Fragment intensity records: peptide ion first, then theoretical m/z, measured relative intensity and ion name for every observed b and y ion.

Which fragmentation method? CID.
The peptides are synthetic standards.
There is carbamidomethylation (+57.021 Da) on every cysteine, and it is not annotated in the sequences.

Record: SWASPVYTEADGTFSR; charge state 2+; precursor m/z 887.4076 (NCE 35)
	262.151=1 = y2
	274.119=9 = b2
	345.156=7 = b3
	409.219=6 = y3
	432.188=14 = b4
	510.267=4 = y4
	567.289=24 = y5
	628.309=8 = b6
	671.817=29 = y12(2+)
	682.315=15 = y6
	715.333=25 = y13(2+)
	750.852=18 = y14(2+)
	753.353=21 = y7
	791.372=12 = b7
	843.892=3 = y15(2+)
	882.395=1 = y8
	983.443=43 = y9
	1021.463=5 = b9
	1092.500=4 = b10
	1146.506=37 = y10
	1207.527=10 = b11
	1245.575=7 = y11
	1264.548=1 = b12
	1342.627=100 = y12
	1365.596=3 = b13
	1429.659=25 = y13
	1500.697=14 = y14
	1512.664=2 = b14

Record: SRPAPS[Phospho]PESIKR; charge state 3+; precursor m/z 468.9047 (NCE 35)
	171.100=1 = b3(2+)
	175.119=9 = y1
	208.653=1 = y3(2+)
	244.140=14 = b2
	252.169=15 = y4(2+)
	255.145=2 = b5(2+)
	303.214=3 = y2
	338.644=7 = b6(2+)
	341.193=3 = b3
	365.216=100 = y6(2+)
	412.230=21 = b4
	416.298=15 = y3
	448.716=19 = y7(2+)
	451.692=48 = b8(2+)
	495.208=2 = b9(2+)
	497.242=9 = y8(2+)
	503.330=11 = y4
	509.283=2 = b5
	532.760=21 = y9(2+)
	551.750=2 = b10(2+)
	581.287=28 = y10(2+)
	615.798=7 = b11(2+)
	632.373=6 = y5
	659.337=2 = y11(2+)
	676.281=6 = b6
	729.425=1 = y6
	902.377=1 = b8

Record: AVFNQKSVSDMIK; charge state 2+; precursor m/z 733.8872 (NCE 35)
	260.197=3 = y2
	318.181=6 = b3
	344.692=1 = b6(2+)
	391.237=8 = y3
	432.224=1 = b4
	481.259=1 = b9(2+)
	506.264=12 = y4
	518.279=15 = y9(2+)
	538.772=2 = b10(2+)
	575.300=6 = y10(2+)
	593.296=20 = y5
	604.292=3 = b11(2+)
	648.834=100 = y11(2+)
	660.834=4 = b12(2+)
	688.378=14 = b6
	692.365=9 = y6
	698.369=6 = y12(2+)
	775.410=3 = b7
	779.397=36 = y7
	874.478=7 = b8
	907.492=2 = y8
	961.510=5 = b9
	1076.537=4 = b10
	1149.593=5 = y10
	1207.578=8 = b11
	1296.662=4 = y11
	1320.662=13 = b12

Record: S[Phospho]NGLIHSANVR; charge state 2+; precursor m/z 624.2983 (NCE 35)
	274.187=9 = y2
	282.049=6 = b2
	339.070=16 = b3
	342.183=8 = y6(2+)
	388.230=10 = y3
	395.168=1 = b7(2+)
	398.725=8 = y7(2+)
	430.687=3 = b8(2+)
	452.154=13 = b4
	455.267=16 = y8(2+)
	459.267=27 = y4
	483.778=44 = y9(2+)
	487.708=13 = b9(2+)
	537.242=8 = b10(2+)
	540.799=100 = y10(2+)
	546.299=62 = y5
	565.238=8 = b5
	683.358=100 = y6
	702.297=15 = b6
	789.329=3 = b7
	796.442=57 = y7
	860.366=5 = b8
	909.526=5 = y8
	966.548=1 = y9
	974.409=3 = b9
	1073.478=5 = b10

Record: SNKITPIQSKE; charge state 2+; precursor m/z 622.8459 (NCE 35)
	202.082=2 = b2
	276.155=6 = y2
	330.177=15 = b3
	363.187=16 = y3
	377.727=1 = b7(2+)
	441.756=1 = b8(2+)
	443.261=57 = b4
	458.261=1 = y8(2+)
	485.272=3 = b9(2+)
	491.246=18 = y4
	522.308=38 = y9(2+)
	544.309=66 = b5
	549.319=14 = b10(2+)
	579.330=2 = y10(2+)
	604.330=14 = y5
	701.383=96 = y6
	754.446=13 = b7
	802.430=100 = y7
	882.504=18 = b8
	915.515=56 = y8
	969.536=13 = b9
	1043.609=6 = y9
	1097.631=2 = b10